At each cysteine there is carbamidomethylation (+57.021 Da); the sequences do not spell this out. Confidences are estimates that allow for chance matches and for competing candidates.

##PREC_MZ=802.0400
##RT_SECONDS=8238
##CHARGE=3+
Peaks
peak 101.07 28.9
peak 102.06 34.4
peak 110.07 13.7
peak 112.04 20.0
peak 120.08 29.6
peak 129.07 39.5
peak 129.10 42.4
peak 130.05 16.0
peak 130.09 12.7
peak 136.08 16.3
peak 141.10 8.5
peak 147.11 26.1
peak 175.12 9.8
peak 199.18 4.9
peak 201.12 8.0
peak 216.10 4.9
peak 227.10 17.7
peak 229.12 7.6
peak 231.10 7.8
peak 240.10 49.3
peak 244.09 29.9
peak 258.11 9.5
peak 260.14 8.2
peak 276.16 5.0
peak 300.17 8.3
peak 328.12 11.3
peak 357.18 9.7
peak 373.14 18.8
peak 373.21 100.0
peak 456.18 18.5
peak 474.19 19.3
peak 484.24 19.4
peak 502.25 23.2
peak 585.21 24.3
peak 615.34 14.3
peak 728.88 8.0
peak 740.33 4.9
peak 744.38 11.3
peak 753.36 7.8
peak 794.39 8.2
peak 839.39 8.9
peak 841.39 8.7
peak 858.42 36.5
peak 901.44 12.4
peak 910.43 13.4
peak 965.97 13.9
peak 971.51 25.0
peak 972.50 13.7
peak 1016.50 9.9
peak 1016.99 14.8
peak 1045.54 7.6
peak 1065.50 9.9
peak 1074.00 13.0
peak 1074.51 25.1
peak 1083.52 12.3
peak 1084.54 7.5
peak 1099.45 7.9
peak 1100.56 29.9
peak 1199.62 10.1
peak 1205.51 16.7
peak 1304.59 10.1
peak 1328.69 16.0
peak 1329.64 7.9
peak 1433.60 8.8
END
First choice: (+42.01)-SQDTEVDMKEVELNELEPEK
Probability: 90%
Theoretical neutral mass: 2403.0999 Da
Precursor mass error: -0.7 ppm
Cleavages seen: 17 of 19
Protein's organism: Homo sapiens
Measured neutral mass: 2403.098 Da
Peak labels:
| m/z | ion |
|---|---|
| 101.07 | Q immonium |
| 102.06 | a1+ |
| 129.10 | y1-H2O+ |
| 130.05 | b1+ |
| 130.09 | y1-NH3+ |
| 147.11 | y1+ |
| 201.12 | EV-CO internal |
| 216.10 | QD-CO internal |
| 227.10 | EP internal |
| 229.12 | EV internal |
| 231.10 | TE internal |
| 240.10 | b2-H2O+ |
| 244.09 | QD internal |
| 258.11 | b2+ |
| 260.14 | MK internal |
| 276.16 | y2+ |
| 357.18 | ELN internal |
| 373.14 | b3+ |
| 373.21 | y3+ |
| 456.18 | b4-H2O+ |
| 474.19 | b4+ |
| 484.24 | y4-H2O+ |
| 502.25 | y4+ |
| 585.21 | b5-H2O+ |
| 615.34 | y5+ |
| 728.88 | y12++ |
| 744.38 | y6+ |
| 794.39 | y13++ |
| 841.39 | y7-NH3+ |
| 858.42 | y7+ |
| 901.44 | y15++ |
| 965.97 | y16++ |
| 971.51 | y8+ |
| 1016.50 | y17++ |
| 1016.99 | y17++ isotope |
| 1065.50 | y18-NH3++ |
| 1074.00 | y18++ |
| 1074.51 | y18++ isotope |
| 1083.52 | y9-NH3+ |
| 1100.56 | y9+ |
| 1199.62 | y10+ |
| 1205.51 | b10+ |
| 1433.60 | b12+ |

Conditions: Derived from Homo sapiens. Conditions of this sample: strain: HMEC; material: cell line. Fragmentation method: HCD.